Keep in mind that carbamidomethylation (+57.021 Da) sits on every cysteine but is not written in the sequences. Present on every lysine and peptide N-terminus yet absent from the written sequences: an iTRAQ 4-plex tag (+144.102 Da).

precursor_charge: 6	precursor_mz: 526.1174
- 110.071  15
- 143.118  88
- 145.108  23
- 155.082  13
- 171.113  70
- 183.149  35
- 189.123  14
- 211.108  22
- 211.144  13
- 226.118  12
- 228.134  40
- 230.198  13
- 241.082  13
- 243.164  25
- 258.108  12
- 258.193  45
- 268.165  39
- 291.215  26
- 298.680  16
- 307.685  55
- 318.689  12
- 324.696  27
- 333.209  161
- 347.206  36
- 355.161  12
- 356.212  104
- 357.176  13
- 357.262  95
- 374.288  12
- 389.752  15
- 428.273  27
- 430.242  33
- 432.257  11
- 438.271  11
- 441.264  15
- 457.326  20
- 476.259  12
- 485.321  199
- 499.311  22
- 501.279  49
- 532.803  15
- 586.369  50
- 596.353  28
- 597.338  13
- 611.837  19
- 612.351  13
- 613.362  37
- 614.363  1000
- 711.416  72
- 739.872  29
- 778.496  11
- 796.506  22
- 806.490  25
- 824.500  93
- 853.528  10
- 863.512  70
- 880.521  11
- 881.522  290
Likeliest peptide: VADALANAAGHLDDLPGALSALSDLHAHK
Estimated confidence: 90%
Modifications: only the fixed ones
Chemical formula: C132[13C]6H223N39[15N]2O43
Theoretical neutral mass: 3150.6665 Da
Error: -1.8 ppm
Explained intensity: 43%
Bond coverage: 11 of 28
What each peak is:
110.071,imm. H
145.108,tag ion
226.118,int. PGA
258.108,int. ADA
268.165,int. LPG
291.215,y1
318.689,y4^2+
428.273,y2
430.242,b3
476.259,y7^2+
499.311,y3
501.279,b4
532.803,y8^2+
586.369,a5
596.353,b5-H2O
611.837,y10^2+
614.363,b5
739.872,b14^2+

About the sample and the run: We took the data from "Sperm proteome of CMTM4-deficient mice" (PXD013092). Taxon: Mus musculus. Sample conditions: material: sperm; itraq mix: Cmtm4 knockout and wild type. Protein cleavage by trypsin. Instrument of acquisition: Q Exactive.